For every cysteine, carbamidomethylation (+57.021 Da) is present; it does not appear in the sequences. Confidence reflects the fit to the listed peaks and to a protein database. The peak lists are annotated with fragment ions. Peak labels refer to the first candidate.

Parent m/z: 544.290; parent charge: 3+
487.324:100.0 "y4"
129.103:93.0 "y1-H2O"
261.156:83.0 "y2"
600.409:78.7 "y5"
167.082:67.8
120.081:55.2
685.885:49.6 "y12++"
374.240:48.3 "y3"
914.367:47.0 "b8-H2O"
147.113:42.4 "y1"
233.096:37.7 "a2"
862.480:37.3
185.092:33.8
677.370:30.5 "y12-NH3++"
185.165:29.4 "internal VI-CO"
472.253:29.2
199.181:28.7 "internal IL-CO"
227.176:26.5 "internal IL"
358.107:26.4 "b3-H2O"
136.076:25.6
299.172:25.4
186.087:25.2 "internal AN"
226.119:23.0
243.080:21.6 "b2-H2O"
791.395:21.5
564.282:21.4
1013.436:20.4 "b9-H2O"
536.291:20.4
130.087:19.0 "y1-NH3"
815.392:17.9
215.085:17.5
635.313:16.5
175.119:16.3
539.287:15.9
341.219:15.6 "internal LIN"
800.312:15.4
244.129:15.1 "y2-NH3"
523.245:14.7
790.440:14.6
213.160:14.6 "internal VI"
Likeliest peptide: EMDANKENVILINK
Estimated confidence: 90%
Also possible: none in contention
PTMs: none; Chemical formula: C69H119N19O24S; Backbone bonds with an ion: 6 of 13; Protein match: Large subunit GTPase 1 homolog (LSG1, Q9H089); Location: 200-213; Organism: Homo sapiens; Observed mass: 1629.848 Da

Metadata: Sample source (organism): Homo sapiens. Sample details: material: glioblastoma cell line cells. For these spectra the fragmentation method was HCD.